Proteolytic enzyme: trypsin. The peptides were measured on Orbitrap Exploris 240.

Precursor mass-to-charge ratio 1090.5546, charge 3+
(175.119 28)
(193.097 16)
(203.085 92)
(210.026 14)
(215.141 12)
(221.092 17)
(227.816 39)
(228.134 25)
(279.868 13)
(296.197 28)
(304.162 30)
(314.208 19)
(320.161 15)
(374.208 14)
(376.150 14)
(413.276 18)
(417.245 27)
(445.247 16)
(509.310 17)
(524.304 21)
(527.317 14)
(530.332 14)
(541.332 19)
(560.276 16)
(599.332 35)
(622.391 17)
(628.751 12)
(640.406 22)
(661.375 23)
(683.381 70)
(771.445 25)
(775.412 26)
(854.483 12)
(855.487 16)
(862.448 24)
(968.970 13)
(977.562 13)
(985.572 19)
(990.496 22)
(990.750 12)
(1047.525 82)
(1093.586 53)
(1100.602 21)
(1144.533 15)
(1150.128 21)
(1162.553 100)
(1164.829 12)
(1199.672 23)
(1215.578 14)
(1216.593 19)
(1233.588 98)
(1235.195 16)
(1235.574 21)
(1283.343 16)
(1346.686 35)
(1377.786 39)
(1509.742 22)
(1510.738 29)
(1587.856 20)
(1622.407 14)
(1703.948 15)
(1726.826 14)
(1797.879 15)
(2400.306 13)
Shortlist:
* ITVVQVMTLDPYIASEYLAN(+0.98)GQSNMLIER 0.50
* ITVVQVMTLDPYIASEYLAN(+0.98)GQSNMLLER 0.50
Precursor neutral mass: 3268.642 Da
Interpreted peaks (first sequence):
(175.119 28) y1
(193.097 16) unassigned
(203.085 92) unassigned
(210.026 14) unassigned
(215.141 12) b2
(221.092 17) unassigned
(227.816 39) unassigned
(228.134 25) int. VQ
(279.868 13) unassigned
(296.197 28) b3-18
(304.162 30) y2
(314.208 19) b3
(320.161 15) unassigned
(374.208 14) int. PYI
(376.150 14) int. DPY
(413.276 18) b4
(417.245 27) y3
(445.247 16) int. VMTL
(509.310 17) unassigned
(524.304 21) b5-17
(527.317 14) unassigned
(530.332 14) y4
(541.332 19) b5
(560.276 16) unassigned
(599.332 35) unassigned
(622.391 17) b6-18
(628.751 12) unassigned
(640.406 22) b6
(661.375 23) y5
(683.381 70) unassigned
(771.445 25) b7
(775.412 26) y6
(854.483 12) b8-18
(855.487 16) unassigned
(862.448 24) y7
(968.970 13) unassigned
(977.562 13) unassigned
(985.572 19) b9
(990.496 22) y8
(990.750 12) unassigned
(1047.525 82) y9
(1093.586 53) unassigned
(1100.602 21) b10
(1144.533 15) y10-18
(1150.128 21) unassigned
(1162.553 100) y10
(1164.829 12) unassigned
(1199.672 23) unassigned
(1215.578 14) y11-18
(1216.593 19) unassigned
(1233.588 98) y11
(1235.195 16) unassigned
(1235.574 21) unassigned
(1283.343 16) unassigned
(1346.686 35) y12
(1377.786 39) unassigned
(1509.742 22) y13
(1510.738 29) y13+i
(1587.856 20) unassigned
(1622.407 14) unassigned
(1703.948 15) unassigned
(1726.826 14) unassigned
(1797.879 15) unassigned
(2400.306 13) unassigned